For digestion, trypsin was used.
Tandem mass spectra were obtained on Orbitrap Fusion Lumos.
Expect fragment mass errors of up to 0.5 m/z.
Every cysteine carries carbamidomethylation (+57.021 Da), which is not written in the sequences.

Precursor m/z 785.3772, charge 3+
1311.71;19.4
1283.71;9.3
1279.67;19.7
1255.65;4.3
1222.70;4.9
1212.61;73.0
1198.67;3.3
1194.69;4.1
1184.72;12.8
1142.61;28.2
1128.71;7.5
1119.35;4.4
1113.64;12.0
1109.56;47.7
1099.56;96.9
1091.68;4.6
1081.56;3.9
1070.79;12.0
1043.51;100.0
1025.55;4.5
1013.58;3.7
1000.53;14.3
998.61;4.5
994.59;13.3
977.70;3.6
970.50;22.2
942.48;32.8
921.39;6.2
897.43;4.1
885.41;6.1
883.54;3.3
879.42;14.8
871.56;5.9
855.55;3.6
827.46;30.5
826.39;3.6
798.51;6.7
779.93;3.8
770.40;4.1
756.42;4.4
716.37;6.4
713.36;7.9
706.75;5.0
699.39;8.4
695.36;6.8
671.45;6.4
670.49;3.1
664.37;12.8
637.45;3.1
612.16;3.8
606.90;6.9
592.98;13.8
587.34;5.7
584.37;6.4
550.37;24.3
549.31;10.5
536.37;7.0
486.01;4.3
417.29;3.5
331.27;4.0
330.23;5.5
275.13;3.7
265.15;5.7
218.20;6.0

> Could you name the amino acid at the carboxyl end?
Residue: lysine (K).

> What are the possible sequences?
VDDALRQGDELVTDYDSMIAK - 99%

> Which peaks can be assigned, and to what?
218.20: y2 +AK, 549.31: y5 +SMI, 664.37: y6 +D, 827.46: y7 +Y, 942.48: y8 +D, 1043.51: y9 +T, 1142.61: y10 +V, 1255.65: y11 +L, 977.70: y17^2+, 1070.79: y19^2+ +DA, 330.23: b3 +VDD, 670.49: b6 +ALR, 798.51: b7 +Q, 855.55: b8 +G, 970.50: b9 +D, 1099.56: b10 +E, 550.37: b10^2+, 1212.61: b11 +L, 606.90: b11^2+, 1311.71: b12 +V, 1025.55: y9-H2O, 1081.56: b10-H2O, 1194.69: b11-H2O, 1283.71: a12

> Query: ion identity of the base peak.
m/z 1043.51 = y9; the last 9 residues (TDYDSMIAK), charge 1+.

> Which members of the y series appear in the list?
y2, y5, y6, y7, y8, y9, y10, y11, y17 and y19.

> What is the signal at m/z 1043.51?
The peak at m/z 1043.51 belongs to y9, i.e. the last 9 residues (TDYDSMIAK), charge 1+.

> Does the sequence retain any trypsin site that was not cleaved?
Missed cleavages: 1; C-terminal to R6.